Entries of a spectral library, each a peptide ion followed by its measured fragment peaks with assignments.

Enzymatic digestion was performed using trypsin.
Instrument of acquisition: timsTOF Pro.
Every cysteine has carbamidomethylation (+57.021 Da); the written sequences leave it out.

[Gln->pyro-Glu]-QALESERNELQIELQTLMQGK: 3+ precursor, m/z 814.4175
296.158:43 [b3+],
315.167:15 [y3-NH3+],
332.204:11,
333.192:11,
343.196:11 [internal-LQT],
371.196:13,
425.203:10 [b4+],
455.301:11,
460.253:20,
463.230:18 [y4+],
484.278:15 [internal-ELQI],
486.284:11,
554.270:27,
576.307:25,
576.326:19,
612.337:11,
616.267:16,
632.801:11 [b11-NH3++],
635.848:10 [y11-H2O++],
641.298:11 [b11++],
641.338:15,
677.357:64 [y6+],
678.380:10,
746.367:12,
762.366:13 [b13++],
805.421:71 [y7+],
808.424:16 [prec-H2O+++],
900.507:13 [y8-H2O+],
901.467:13 [y8-NH3+],
918.505:75 [y8+],
924.955:11 [b16-NH3++],
995.842:10,
1040.460:100 [b9+],
1047.546:44 [y9+],
1153.547:45 [b10+],
1153.556:23,
1281.599:13 [b11+],
1282.602:33,
1394.691:30 [b12+],
2018.049:20
Estimated confidence: 0.99

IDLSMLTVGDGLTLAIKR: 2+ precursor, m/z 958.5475
303.217:15 [y2+],
316.155:7,
342.202:17 [b3+],
380.216:7,
411.221:37 [b4-H2O+],
413.227:8,
415.204:15,
429.201:8,
429.227:10 [b4+],
430.177:7,
446.256:6,
447.191:14 [internal-DLSM],
484.277:18,
487.332:17 [y4+],
499.325:8,
524.303:9,
532.287:8,
542.264:35 [b5-H2O+],
560.275:29 [b5+],
625.298:9,
628.359:8,
655.347:13 [b6-H2O+],
661.322:9,
673.357:6 [b6+],
679.916:13,
725.364:7,
744.446:7 [y14++],
745.431:10,
756.391:13 [b7-H2O+],
830.562:8,
855.459:7 [b8-H2O+],
871.569:31 [y8+],
871.618:7,
950.544:16,
961.039:8,
1043.622:65 [y10+],
1142.693:54 [y11+],
1243.737:8 [y12+],
1244.759:7,
1916.090:100 [prec+]
Estimated confidence: 0.99

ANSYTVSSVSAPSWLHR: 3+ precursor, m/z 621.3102
255.111:8 [b3-H2O+],
358.182:8,
391.164:10,
392.171:11,
397.185:8,
398.214:8 [y6++],
398.718:15,
414.195:8,
433.213:8,
446.196:8,
466.188:7,
481.218:7,
502.195:10,
526.792:8 [y9++],
550.265:13,
570.297:11 [y10++],
613.812:15 [y11++],
663.350:24 [y12++],
671.254:8,
675.578:7,
698.377:14 [y5+],
712.348:6,
714.373:7,
765.392:8,
770.827:6,
776.359:6,
792.346:8 [b8-H2O+],
795.392:14 [y14++],
795.424:100 [y6+],
795.912:12,
801.884:6,
802.378:11,
814.408:7,
838.918:9 [y15++],
866.467:13 [y7+],
867.468:13 [y7+ isotope],
953.504:30 [y8+],
955.498:11,
1502.691:13,
1772.867:12 [y16-H2O+]
Estimated confidence: 0.99

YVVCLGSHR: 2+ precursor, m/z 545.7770
235.147:38 [a2+],
246.127:3,
260.108:20 [internal-VC],
263.140:17 [b2+],
263.155:3,
281.127:2,
309.209:2,
337.189:3,
346.695:2,
356.666:2 [y6-NH3++],
362.208:2 [b3+],
373.189:2 [internal-VCL],
377.191:4,
377.724:3,
421.194:3,
431.224:3,
439.200:5 [y4-NH3+],
456.230:53 [y4+],
464.246:10 [y8++],
474.306:10,
510.206:2,
517.287:4,
524.289:2,
555.230:3,
569.315:42 [y5+],
628.305:2,
670.310:4,
682.401:20,
712.319:4 [y6-NH3+],
713.326:6,
729.344:100 [y6+],
729.399:2,
754.435:3,
769.380:2,
811.382:5 [y7-NH3+],
828.413:86 [y7+],
850.491:37,
927.478:9 [y8+],
1089.617:11,
1091.553:8
Estimated confidence: 0.99